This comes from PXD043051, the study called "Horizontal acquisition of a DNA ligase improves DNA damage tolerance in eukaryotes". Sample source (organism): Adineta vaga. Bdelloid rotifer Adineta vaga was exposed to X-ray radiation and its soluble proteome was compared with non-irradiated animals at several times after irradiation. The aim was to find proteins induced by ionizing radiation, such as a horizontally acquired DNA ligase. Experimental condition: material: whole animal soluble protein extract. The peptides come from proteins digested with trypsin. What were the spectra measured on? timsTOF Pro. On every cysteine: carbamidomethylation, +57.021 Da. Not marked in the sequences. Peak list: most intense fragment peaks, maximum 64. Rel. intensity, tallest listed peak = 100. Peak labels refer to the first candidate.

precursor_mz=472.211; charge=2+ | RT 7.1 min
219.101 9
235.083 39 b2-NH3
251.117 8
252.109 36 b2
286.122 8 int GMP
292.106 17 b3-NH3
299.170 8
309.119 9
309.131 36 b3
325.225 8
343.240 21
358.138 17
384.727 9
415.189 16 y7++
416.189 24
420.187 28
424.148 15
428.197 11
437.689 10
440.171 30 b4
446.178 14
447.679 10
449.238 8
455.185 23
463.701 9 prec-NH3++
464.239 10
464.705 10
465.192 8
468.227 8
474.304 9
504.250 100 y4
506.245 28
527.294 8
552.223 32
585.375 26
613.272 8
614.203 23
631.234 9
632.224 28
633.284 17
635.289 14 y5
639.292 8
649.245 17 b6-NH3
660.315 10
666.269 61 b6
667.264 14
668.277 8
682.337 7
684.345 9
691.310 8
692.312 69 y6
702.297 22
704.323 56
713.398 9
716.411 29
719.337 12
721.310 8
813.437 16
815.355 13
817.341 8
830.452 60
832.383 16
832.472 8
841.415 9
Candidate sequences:
1. NHGMPEMK: high
Modifications: none; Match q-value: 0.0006; Measured neutral mass: 942.407 Da; Order not fixed by the main ion series: P5-E6, M7-K8